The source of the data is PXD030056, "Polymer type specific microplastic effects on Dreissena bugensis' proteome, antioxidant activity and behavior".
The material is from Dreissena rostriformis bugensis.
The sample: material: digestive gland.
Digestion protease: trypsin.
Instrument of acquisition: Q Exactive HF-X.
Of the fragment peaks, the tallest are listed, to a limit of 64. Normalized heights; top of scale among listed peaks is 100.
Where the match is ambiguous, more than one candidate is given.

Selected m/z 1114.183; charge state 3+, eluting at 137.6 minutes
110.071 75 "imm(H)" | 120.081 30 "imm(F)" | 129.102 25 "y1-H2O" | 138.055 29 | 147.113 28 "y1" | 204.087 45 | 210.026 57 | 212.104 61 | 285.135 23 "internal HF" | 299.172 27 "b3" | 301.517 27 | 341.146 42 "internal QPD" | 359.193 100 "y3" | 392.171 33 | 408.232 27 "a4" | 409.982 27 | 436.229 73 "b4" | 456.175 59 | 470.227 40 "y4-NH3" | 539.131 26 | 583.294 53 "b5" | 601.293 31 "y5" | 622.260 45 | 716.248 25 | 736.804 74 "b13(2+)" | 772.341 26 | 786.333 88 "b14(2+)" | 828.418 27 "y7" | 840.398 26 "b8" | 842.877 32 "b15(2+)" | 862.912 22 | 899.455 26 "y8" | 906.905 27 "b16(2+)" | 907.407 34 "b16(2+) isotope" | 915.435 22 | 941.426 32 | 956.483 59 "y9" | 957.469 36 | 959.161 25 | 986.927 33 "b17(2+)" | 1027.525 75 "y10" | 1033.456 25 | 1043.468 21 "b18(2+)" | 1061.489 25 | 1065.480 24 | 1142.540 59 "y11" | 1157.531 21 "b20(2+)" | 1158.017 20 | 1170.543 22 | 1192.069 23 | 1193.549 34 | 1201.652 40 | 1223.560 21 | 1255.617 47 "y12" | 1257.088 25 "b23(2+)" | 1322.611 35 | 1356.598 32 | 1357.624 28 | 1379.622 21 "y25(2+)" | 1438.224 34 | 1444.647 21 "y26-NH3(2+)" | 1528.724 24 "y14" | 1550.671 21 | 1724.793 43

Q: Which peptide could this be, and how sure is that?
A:
- NALHFAADYGHC[Carbamidomethyl]DVIQC[Carbamidomethyl]LLDAGANINQPDK [near certain]

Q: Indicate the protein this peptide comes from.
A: Myotrophin (DPMN_006282, A0A9D4RXL2, Dreissena polymorpha), residues 37 to 66.

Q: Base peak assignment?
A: What appears at m/z 359.193 is y3, namely the last 3 residues (PDK), charge 1+.